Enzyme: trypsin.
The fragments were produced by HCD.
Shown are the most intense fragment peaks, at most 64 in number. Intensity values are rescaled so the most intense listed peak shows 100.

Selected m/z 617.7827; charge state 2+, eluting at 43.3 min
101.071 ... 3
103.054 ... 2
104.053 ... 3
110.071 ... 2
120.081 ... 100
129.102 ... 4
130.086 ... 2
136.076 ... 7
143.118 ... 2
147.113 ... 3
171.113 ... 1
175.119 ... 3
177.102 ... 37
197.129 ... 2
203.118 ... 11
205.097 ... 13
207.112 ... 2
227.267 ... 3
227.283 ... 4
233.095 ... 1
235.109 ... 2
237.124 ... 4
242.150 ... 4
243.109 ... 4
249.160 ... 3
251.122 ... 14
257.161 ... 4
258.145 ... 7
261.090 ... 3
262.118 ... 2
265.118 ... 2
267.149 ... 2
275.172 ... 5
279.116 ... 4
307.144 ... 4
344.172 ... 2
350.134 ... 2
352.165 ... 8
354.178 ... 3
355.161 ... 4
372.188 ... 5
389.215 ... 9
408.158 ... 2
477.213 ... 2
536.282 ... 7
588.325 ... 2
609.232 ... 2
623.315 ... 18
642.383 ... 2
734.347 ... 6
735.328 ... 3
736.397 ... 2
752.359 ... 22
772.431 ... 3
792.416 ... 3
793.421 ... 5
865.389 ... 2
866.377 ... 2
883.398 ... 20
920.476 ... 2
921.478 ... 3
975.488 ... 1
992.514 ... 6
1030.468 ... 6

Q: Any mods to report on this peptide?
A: The answer is no.

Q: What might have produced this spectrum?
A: GFFMESFNQK, probability 99%

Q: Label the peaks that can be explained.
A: y1 (147.113); y2 (275.172); y3 (389.215); y4 (536.282); y5 (623.315); y6 (752.359); y7 (883.398); y8 (1030.468); b2 (205.097); b3 (352.165); y1-H2O (129.102); y1-NH3 (130.086); y2-H2O (257.161); y2-NH3 (258.145); y3-NH3 (372.188); y6-H2O (734.347); y6-NH3 (735.328); y7-H2O (865.389); y7-NH3 (866.377); a2 (177.102); SF-CO internal (207.112); ME-CO internal (233.095); SF internal (235.109); NQ internal (243.109); FM-CO internal (251.122); ME internal (261.090); FN internal (262.118); FM internal (279.116); FME internal (408.158); SFNQ internal (477.213); Imm-Q (101.071); Imm-M (104.053); Imm-F (120.081)

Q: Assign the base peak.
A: Ion Imm-F is the peak at m/z 120.081: the immonium ion of phenylalanine.

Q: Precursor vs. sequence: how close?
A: Since the calculated m/z is 617.7817, the error works out to +1.6 ppm.